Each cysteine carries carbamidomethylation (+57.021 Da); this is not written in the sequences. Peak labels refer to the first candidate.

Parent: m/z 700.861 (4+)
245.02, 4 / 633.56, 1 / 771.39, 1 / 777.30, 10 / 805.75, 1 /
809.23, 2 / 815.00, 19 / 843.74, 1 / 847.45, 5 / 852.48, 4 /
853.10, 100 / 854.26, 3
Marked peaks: y2 245.02, b22³⁺ 777.30, b23³⁺ 815.00, b24³⁺ 853.10
Candidate: RVQVASSSSILHIPHSLSGEDQINPE
Conf.: 60%
Measured neutral mass: 2799.415 Da

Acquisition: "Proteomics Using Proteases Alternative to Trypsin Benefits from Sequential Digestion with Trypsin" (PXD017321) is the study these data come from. Material from Schizosaccharomyces pombe OY26 was analysed. Recorded for this sample: strain: oy26; material: whole cell lysate; extract: in-gel digest with GluC. Enzymatic digestion was performed using Glu-C. Fragmentation was carried out by CID, with LTQ Orbitrap Elite as the instrument. MS2 resolution: low (0.5 m/z tolerance).